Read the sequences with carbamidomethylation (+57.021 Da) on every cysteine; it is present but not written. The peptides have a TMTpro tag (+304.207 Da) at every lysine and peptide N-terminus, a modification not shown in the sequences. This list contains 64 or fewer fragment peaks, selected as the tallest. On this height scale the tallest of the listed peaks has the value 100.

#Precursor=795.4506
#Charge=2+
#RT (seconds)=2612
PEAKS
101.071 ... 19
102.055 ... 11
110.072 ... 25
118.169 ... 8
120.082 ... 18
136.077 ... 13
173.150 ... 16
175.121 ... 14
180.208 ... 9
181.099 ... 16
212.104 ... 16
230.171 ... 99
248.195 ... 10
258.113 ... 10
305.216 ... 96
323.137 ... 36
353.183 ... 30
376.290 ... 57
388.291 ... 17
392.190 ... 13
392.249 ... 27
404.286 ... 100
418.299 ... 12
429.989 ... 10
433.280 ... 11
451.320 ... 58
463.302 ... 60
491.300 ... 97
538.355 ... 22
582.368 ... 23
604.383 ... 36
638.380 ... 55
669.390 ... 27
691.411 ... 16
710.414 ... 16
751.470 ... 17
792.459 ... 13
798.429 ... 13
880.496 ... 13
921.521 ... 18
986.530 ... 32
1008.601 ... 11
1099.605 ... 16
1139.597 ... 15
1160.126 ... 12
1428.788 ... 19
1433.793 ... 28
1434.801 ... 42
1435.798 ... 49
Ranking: {"WLSTEMSK": "99%"}
PTMs: only the fixed ones
Molecular formula: C59[13C]14H118N12[15N]4O20S
Theoretical neutral mass: 1588.8780 Da
Mass error: +5.4 ppm
Intensity explained: 35%
Cleavages seen: 7 of 7
Protein: Protein dispatched homolog 2 (Disp2, Q8CIP5)
Species: Mus musculus
Order taken from the database: none
Peak assignments: 491.300 b1; 305.216 tag ion; 463.302 a1; 451.320 y1; 604.383 b2; 986.530 y6; 669.390 y3; 538.355 y2; 1099.605 y7; 691.411 b3; 792.459 b4; 798.429 y4; 102.055 imm. E

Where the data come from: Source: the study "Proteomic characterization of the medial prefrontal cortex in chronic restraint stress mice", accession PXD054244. The sample was obtained from Mus musculus. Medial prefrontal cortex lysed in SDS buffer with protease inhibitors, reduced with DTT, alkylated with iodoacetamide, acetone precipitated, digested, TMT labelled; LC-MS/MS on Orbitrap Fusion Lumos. Conditions of this sample: material: medial prefrontal cortex. Protein cleavage by trypsin. Note that the instrument was Orbitrap Fusion Lumos.